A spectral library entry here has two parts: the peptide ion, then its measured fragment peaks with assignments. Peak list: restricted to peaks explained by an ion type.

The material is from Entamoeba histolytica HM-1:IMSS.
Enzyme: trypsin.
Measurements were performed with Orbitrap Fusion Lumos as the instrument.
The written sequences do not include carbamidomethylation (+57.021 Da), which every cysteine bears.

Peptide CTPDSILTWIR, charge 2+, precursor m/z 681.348
158.09   4 y1-NH3
159.09   15 imm. W
175.12   23 y1
234.09   48 a2
244.07   4 b2-H2O
262.09   19 b2
288.20   6 y2
300.12   11 internal-PDS
413.20   4 internal-PDSI
474.28   6 y3
550.81   12 y9 2+
575.33   15 y4
688.41   26 y5
801.50   10 y6
888.53   38 y7
986.53   27 y8-NH3
1003.55   18 y8
1082.60   4 y9-H2O
1100.61   100 y9
P(correct): 99%

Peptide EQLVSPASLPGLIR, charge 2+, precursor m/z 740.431
157.10   4 internal-SP-CO
159.11   6 internal-VS-CO
167.08   2 internal-SP-H2O
169.10   3 internal-PA
171.11   4 internal-GL
173.13   3 internal-SL-CO
175.12   19 y1
185.09   4 internal-SP
185.16   6 internal-LV-CO
187.11   6 internal-VS
201.12   9 internal-SL
213.16   4 internal-LV
214.15   4 internal-QL-CO
230.11   3 a2
240.10   29 b2-H2O
241.08   5 b2-NH3
242.15   4 internal-QL
256.13   3 internal-SPA
258.11   47 b2
288.20   2 y2
298.18   3 internal-SLP
353.18   32 b3-H2O
369.21   3 internal-PASL
371.19   26 b3
442.27   2 a4
452.25   4 b4-H2O
462.29   5 y9 2+
470.26   4 b4
538.34   4 y5-NH3
539.29   5 b5-H2O
555.36   19 y5
668.45   5 y6
755.48   8 y7
794.40   3 b8-H2O
826.51   6 y8
907.49   3 b9-H2O
923.57   84 y9
992.59   3 y10-H2O
1010.60   100 y10
1109.67   32 y11
1222.75   17 y12
P(correct): 99%

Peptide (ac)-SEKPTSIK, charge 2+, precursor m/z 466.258
102.05   24 a1
129.10   100 y1-H2O
130.05   9 b1
130.09   29 y1-NH3
147.11   48 y1
171.11   2 internal-PT-CO
199.11   3 internal-PT
240.13   22 internal-EK-H2O
241.08   5 b2-H2O
258.14   3 internal-EK
260.20   8 y2
268.13   6 internal-PTS-H2O
286.14   6 internal-PTS
337.22   4 y6 2+
347.23   6 y3
387.19   5 b3
392.73   6 y7-H2O 2+
399.22   6 internal-PTSI
414.24   3 internal-KPTS
448.28   3 y4
457.25   7 p-H2O 2+
527.32   7 y5-H2O
545.33   54 y5
654.31   6 b6-H2O
655.41   2 y6-H2O
672.32   8 b6
673.43   11 y6
802.47   4 y7
P(correct): 99%

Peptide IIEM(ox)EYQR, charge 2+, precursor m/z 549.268
136.08   13 imm. Y
158.09   3 y1-NH3
175.12   27 y1
199.18   100 a2
227.18   24 b2
286.15   5 y2-NH3
303.18   9 y2
356.22   3 b3
449.22   3 y3-NH3
466.24   17 y3
595.28   25 y4
678.32   17 y5-CH4SO
742.32   24 y5
807.36   92 y6-CH4SO
853.35   8 y6-H2O
871.36   77 y6
920.45   18 y7-CH4SO
984.44   19 y7
P(correct): 99%

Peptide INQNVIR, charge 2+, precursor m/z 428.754
101.07   9 imm. Q
175.12   47 y1
200.14   11 a2
211.11   13 b2-NH3
228.13   18 b2
270.19   3 y2-H2O
271.18   4 y2-NH3
288.20   19 y2
342.18   4 internal-QNV
357.15   3 internal-NQN
387.27   12 y3
456.22   3 internal-NQNV
484.29   4 y4-NH3
501.31   31 y4
552.28   6 b5-NH3
612.34   13 y5-NH3
629.37   63 y5
726.39   25 y6-NH3
743.41   100 y6
P(correct): 99%